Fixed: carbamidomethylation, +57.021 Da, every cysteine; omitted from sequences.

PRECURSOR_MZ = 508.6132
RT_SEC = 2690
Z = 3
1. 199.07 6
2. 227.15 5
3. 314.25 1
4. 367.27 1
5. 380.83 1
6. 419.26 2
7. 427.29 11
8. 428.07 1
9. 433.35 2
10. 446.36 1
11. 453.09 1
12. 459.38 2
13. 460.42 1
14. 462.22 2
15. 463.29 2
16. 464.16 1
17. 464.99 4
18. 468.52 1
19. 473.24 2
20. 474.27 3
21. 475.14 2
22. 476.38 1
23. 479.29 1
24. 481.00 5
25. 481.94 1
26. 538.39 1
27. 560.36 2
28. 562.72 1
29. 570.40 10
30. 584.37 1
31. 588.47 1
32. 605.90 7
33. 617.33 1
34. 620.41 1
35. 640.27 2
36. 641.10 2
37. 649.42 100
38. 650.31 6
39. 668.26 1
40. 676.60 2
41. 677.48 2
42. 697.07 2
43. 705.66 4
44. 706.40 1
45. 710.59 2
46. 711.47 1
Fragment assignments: y(5) 560.36, y(10)++ 570.40, y(11)++ 605.90, y(12)++ 649.42, b(2) 227.15, y(12)-H2O+++ 427.29, a(2) 199.07
Potential peptides:
* LLSAFGM[+15.9949]EVTGVKR	0.99
Modifications: oxidation on M7 | Elemental formula: C67H114N18O20S | Calculated monoisotopic mass: 1522.8177 Da | Precursor error: +0.0 ppm | Cleavages seen: 4 of 13 | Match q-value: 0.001 | Residues the ladder does not order: F5-V9, T10-R14

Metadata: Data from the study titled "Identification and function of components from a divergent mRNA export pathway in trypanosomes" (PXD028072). Biological source: Trypanosoma cruzi Dm28c. The protease here was trypsin. The experiment used LTQ Orbitrap XL ETD as its mass spectrometer. Low-resolution MS/MS; allow 0.5 m/z on fragment masses.